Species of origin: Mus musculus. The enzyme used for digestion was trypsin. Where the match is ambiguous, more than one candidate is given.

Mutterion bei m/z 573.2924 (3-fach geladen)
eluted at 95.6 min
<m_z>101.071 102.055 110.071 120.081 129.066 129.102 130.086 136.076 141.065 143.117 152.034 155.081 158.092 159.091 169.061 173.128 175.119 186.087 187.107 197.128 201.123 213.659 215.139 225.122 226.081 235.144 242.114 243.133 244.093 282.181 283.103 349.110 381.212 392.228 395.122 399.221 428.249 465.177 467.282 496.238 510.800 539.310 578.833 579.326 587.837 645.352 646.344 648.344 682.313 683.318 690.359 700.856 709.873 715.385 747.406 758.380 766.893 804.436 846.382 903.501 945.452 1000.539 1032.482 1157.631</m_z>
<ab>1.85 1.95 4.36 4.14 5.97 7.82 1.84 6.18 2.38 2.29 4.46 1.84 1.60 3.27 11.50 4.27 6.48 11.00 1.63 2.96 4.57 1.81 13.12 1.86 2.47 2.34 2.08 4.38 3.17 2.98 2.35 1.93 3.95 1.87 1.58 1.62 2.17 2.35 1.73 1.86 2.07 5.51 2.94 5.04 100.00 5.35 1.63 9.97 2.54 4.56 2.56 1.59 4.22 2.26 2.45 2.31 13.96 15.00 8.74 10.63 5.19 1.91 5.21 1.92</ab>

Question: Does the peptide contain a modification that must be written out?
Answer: None to report.

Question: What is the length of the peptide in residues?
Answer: The peptide has 15 residues.

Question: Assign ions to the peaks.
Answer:
- y1, 175.119
- y7²⁺, 467.282
- y8²⁺, 510.800
- y9²⁺, 539.310
- y10²⁺, 587.837
- y11²⁺, 645.352
- y12²⁺, 709.873
- y13²⁺, 766.893
- b2, 186.087
- y10-NH3, 1157.631
- y10-H2O²⁺, 578.833
- y10-NH3²⁺, 579.326
- y13-NH3²⁺, 758.380
- b2-NH3, 169.061
- b3-NH3, 283.103
- a2, 158.092
- internal PG, 155.081
- internal SL-CO, 173.128
- internal LT-H2O, 197.128
- internal SL, 201.123
- internal LT, 215.139
- internal NE-H2O, 226.081
- internal PGS, 242.114
- internal NE, 244.093
- immonium Q, 101.071
- immonium E, 102.055
- immonium F, 120.081

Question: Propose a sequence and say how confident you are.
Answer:
1. GQNEDPGSLLTQFRR, probability 99%

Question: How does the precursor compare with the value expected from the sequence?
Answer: The expected m/z is 573.2921, making the error +0.6 ppm.

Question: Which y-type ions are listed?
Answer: y1, y7, y8, y9, y10, y11, y12 and y13.

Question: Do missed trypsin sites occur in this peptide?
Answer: No cut occurred after R14, so the count is 1.